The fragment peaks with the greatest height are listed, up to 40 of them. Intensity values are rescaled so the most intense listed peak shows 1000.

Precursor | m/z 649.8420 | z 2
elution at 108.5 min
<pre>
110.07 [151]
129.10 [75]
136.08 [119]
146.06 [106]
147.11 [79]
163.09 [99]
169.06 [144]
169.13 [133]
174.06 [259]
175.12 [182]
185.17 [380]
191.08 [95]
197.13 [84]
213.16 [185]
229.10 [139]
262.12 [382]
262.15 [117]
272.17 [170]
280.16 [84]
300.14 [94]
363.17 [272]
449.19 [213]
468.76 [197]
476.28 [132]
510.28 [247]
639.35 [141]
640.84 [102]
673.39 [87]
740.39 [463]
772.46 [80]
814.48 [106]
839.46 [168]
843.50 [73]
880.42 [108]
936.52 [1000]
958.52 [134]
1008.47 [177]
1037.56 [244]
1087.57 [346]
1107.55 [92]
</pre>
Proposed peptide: AW(kyn)TPVTYTVTR
Chance of being right: 85%
Also possible: nothing close
Mods: oxidation to kynurenine on W2 | Theoretical neutral mass: 1297.6667 Da | Mass error: +2.2 ppm | Matched intensity: 52% | Backbone bonds with an ion: 7 of 10 | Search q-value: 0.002 | Protein: Titin (TTN, Q8WZ42) | Position in protein: 17589-17599 | Protein's organism: Homo sapiens | Observed mass: 1297.669 Da
Annotated peaks:
<pre>
110.07 [151] ?
129.10 [75] ?
136.08 [119] immonium Y
146.06 [106] ?
147.11 [79] ?
163.09 [99] ?
169.06 [144] ?
169.13 [133] internal PV-CO
174.06 [259] ?
175.12 [182] y1
185.17 [380] ?
191.08 [95] ?
197.13 [84] internal PV
213.16 [185] ?
229.10 [139] ?
262.12 [382] b2
262.15 [117] ?
272.17 [170] ?
280.16 [84] ?
300.14 [94] ?
363.17 [272] b3
449.19 [213] ?
468.76 [197] y8++
476.28 [132] y4
510.28 [247] y9-H2O++
639.35 [141] y5
640.84 [102] p-H2O++
673.39 [87] ?
740.39 [463] y6
772.46 [80] ?
814.48 [106] ?
839.46 [168] y7
843.50 [73] ?
880.42 [108] ?
936.52 [1000] y8
958.52 [134] ?
1008.47 [177] ?
1037.56 [244] y9
1087.57 [346] ?
1107.55 [92] ?
</pre>

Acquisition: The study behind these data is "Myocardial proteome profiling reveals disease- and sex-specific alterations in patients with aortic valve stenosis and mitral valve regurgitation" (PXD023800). Source organism: Homo sapiens. Sample conditions: run type: pooled QC; method: Q Exactive HF-X, label-free data-dependent acquisition, unfractionated. Proteins were cut into peptides with trypsin. Fragmented by HCD.